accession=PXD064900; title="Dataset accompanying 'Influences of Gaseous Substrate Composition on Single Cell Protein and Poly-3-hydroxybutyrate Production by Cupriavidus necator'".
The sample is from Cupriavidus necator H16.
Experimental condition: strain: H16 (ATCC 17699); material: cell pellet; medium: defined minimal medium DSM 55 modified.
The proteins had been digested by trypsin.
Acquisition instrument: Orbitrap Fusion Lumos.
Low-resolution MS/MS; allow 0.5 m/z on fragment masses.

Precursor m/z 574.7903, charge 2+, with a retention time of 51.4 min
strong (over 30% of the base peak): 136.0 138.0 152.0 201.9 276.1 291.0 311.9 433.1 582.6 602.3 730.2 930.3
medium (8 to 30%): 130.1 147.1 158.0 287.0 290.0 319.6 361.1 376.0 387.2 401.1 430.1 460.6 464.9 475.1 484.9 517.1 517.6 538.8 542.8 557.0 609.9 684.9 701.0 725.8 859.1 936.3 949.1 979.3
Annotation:
158.0,y1-NH3
290.0,b3
376.0,y3
401.1,b4-H2O
430.1,y8++
602.3,y5
730.2,y7
930.3,y9
Rank 1: AM[Oxidation]AEGALLNSR
Probability: 99%
Formula: C46H81N15O17S; Mass error: +0.4 ppm; Share of listed intensity explained: 25%; Backbone bonds with an ion: 5 of 10; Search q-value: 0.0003; Protein: CinA family protein (H16_A3156, Q0K6Z0); Protein positions: 86-96; Taxon: Cupriavidus necator; Observed mass: 1147.566 Da; Residues the ladder does not order: A1-M2, G5-A6, N9-R11